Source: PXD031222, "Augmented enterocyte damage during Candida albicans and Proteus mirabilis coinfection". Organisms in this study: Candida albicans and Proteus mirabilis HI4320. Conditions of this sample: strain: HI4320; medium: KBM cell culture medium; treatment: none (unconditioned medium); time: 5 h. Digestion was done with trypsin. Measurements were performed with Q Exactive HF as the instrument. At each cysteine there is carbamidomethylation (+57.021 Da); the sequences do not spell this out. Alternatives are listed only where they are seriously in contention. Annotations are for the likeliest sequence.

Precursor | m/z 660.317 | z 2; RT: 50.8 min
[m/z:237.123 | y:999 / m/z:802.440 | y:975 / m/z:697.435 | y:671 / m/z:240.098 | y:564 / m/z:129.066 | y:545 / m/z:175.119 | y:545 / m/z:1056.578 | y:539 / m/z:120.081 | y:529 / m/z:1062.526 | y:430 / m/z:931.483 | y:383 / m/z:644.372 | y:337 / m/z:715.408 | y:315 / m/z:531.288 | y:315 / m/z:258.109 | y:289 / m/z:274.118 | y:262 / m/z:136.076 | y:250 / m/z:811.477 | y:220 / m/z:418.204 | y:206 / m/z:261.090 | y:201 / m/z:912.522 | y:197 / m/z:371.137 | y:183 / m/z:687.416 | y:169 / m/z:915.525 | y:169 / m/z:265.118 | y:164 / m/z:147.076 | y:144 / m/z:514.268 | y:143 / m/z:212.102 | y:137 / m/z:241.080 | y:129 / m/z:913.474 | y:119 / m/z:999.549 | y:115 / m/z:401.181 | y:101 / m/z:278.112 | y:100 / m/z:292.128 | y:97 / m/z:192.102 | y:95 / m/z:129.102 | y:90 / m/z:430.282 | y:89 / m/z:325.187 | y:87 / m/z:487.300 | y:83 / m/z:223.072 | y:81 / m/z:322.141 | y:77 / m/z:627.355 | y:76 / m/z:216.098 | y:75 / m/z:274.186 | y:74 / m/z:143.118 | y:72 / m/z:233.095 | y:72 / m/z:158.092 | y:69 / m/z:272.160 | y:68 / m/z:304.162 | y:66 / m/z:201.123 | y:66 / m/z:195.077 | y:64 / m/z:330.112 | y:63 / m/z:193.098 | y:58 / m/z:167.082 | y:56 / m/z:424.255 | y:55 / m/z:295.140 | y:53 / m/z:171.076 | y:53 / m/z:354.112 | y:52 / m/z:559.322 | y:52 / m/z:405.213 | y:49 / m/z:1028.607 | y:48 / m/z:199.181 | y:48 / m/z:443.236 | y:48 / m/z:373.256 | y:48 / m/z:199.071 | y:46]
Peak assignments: 158.092 is y1-NH3, 175.119 is y1, 233.095 is internal ME-CO, 240.098 is b2-H2O, 241.080 is b2-NH3, 258.109 is b2, 261.090 is internal ME, 272.160 is internal SAL, 304.162 is y2, 371.137 is b3-H2O, 401.181 is y3-NH3, 418.204 is y3, 531.288 is y4, 644.372 is y5, 715.408 is y6, 802.440 is y7, 913.474 is y8-H2O, 931.483 is y8, 1062.526 is y9
Best match: EQMESALLNER
Probability correct: 99%
PTMs: none | Chemical formula: C53H90N16O21S | Matched intensity: 43% | Bond coverage: 9 of 10 | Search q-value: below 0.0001 | From protein: Phenylalanine--tRNA ligase alpha subunit (pheS, B4ETL0) | Species: Proteus mirabilis | Measured neutral mass: 1318.619 Da | Order not shown by the fragments: E1-Q2
Looks chimeric with: TYGSTNPINVVR (2+, m/z 660.85): 265.118 is b2, 274.186 is y2, 322.141 is b3, 373.256 is y3, 487.300 is y4, 697.435 is y6, 811.477 is y7, 912.522 is y8, 1056.578 is y10